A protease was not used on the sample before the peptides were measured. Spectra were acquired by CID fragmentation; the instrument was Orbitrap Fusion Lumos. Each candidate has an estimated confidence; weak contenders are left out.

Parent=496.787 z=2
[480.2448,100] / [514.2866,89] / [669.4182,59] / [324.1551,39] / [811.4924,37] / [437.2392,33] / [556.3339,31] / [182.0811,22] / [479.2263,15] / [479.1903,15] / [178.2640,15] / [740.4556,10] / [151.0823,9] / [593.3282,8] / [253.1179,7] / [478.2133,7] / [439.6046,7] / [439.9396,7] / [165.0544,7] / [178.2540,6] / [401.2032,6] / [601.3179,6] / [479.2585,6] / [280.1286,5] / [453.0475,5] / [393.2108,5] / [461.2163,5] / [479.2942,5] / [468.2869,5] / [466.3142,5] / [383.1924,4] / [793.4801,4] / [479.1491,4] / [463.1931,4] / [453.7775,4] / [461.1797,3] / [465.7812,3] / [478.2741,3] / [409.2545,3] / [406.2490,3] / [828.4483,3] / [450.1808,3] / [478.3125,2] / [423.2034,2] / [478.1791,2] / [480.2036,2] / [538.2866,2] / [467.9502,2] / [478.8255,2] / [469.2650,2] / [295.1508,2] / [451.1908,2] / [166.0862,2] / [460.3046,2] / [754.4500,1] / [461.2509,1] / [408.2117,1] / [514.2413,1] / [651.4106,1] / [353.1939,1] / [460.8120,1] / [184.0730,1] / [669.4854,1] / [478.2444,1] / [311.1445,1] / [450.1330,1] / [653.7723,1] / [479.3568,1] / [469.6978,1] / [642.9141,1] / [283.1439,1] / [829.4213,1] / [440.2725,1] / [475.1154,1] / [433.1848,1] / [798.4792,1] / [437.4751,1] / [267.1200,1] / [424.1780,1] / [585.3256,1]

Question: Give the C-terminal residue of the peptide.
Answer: Tyrosine (Y)

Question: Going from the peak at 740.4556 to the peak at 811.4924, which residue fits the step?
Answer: The separation is 71.0368, consistent with alanine (A) at residue mass 71.0371.

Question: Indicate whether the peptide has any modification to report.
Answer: No reportable modification.

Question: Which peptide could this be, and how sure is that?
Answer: LLTDIIAAY
Estimated probability: 99%
Close rivals: -

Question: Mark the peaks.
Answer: 182.0811 (y1+), 253.1179 (y2+), 324.1551 (y3+), 437.2392 (y4+), 556.3339 (b5+), 651.4106 (b6-H2O+), 669.4182 (b6+), 740.4556 (b7+), 793.4801 (b8-H2O+), 811.4924 (b8+)
Likely also present: SEALLSLNF (2+), giving 166.0862 (y1+), 280.1286 (y2+), 393.2108 (y3+), 401.2032 (b4+), 480.2448 (y4+), 514.2866 (b5+), 593.3282 (y5+), 601.3179 (b6+), 828.4483 (b8+)